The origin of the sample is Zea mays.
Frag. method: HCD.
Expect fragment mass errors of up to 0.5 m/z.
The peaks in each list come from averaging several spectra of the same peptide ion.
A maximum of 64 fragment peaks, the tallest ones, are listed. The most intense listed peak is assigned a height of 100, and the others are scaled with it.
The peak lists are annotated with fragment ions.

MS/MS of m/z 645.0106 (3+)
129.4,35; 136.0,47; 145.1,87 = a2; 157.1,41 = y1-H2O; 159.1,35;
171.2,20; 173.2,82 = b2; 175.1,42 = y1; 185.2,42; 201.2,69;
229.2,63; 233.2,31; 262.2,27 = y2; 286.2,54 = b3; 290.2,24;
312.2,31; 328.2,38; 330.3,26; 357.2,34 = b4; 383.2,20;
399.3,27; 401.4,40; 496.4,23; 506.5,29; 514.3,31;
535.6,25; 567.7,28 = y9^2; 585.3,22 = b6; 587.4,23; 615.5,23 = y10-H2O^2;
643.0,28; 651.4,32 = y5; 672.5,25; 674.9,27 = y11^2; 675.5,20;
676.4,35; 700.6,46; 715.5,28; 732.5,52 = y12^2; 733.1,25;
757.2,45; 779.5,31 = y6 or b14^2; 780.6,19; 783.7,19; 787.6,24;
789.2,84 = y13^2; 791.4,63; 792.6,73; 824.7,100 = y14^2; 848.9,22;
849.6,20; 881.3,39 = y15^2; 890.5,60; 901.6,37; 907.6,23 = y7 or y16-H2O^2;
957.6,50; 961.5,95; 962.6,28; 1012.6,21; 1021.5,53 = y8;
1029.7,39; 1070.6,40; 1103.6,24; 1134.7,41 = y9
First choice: TAIAIDTILNQKQM[+15.9949]NSR
Certainty: 0.99
Calculated monoisotopic mass: 1932.0099 Da; Protein match: ATP synthase subunit alpha, mitochondrial (ATPA, P05494); Residues: 178-194; Species: Zea mays; Order not shown by the fragments: T1-A2, T7-I8, N10-K12, Q13-N15